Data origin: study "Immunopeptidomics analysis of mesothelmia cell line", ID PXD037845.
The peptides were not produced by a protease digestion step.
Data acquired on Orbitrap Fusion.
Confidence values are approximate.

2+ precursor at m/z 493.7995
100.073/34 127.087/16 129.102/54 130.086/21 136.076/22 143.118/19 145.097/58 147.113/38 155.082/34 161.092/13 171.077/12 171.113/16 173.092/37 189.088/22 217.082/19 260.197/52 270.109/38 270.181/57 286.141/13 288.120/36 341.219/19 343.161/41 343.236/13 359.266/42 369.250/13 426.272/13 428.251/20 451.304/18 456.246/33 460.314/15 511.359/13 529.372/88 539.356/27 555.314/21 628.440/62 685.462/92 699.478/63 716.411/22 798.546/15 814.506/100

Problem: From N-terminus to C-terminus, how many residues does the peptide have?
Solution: 10 residues in total.

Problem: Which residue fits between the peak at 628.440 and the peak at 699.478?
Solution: Taking the difference yields 71.038, in agreement with alanine (A), residue mass 71.037.

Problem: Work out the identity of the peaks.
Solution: {"y1 +K": 147.113, "y2 +L": 260.197, "y3 +V": 359.266, "y5 +GI": 529.372, "y6 +V": 628.440, "y7 +A": 699.478, "y8 +D": 814.506, "b2 +AT": 173.092, "b3 +D": 288.120, "y1-H2O": 129.102, "y1-NH3": 130.086, "b2-H2O": 155.082, "b3-H2O": 270.109, "a2": 145.097, "internal-AV-CO": 143.118, "internal-AV": 171.113, "internal-TD-CO": 189.088, "internal-TD": 217.082, "internal-VGI": 270.181, "internal-DAV": 286.141, "internal-AVGI": 341.219, "internal-DAVG": 343.161, "internal-VGIV": 369.250}

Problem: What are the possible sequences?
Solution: ATDAVGIVLK
Match confidence: almost certain, 99%

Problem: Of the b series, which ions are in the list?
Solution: b2 and b3.

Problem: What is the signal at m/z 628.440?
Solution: The identity of the m/z 628.440 peak is y6: the last 6 residues (VGIVLK), charge 1+.

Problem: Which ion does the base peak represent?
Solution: For m/z 814.506, the assignment is y8: the last 8 residues (DAVGIVLK), charge 1+.

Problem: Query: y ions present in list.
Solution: y1, y2, y3, y5, y6, y7 and y8.